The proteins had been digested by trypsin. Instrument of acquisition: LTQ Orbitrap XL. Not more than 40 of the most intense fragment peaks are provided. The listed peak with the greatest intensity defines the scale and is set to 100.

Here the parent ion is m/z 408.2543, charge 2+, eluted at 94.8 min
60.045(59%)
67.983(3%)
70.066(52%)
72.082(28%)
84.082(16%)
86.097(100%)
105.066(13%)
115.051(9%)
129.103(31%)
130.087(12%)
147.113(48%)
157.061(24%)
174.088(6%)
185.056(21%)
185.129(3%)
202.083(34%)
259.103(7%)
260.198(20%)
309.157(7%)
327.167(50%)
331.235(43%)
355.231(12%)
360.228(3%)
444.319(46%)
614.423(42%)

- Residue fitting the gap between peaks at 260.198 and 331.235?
  The observed gap, 71.037, agrees with the residue mass of alanine (A), 71.037.

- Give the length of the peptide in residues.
  8 residues long.

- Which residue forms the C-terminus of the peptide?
  Lysine, symbol K.

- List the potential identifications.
  SNGLIALK
Chance of being right: 99%
Alternative assignments: none in contention

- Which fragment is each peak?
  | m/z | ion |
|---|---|
| 60.045 | a1 |
| 84.082 | K-NH3 immonium |
| 86.097 | L/I immonium |
| 129.103 | y1-H2O |
| 130.087 | y1-NH3 |
| 147.113 | y1 |
| 174.088 | a2 |
| 185.056 | b2-NH3 |
| 185.129 | IA internal |
| 202.083 | b2 |
| 259.103 | b3 |
| 260.198 | y2 |
| 331.235 | y3 |
| 444.319 | y4 |
| 614.423 | y6 |

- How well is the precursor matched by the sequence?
  Error +3.4 ppm vs. calculated m/z 408.2529.

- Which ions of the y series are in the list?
  y1, y2, y3, y4 and y6.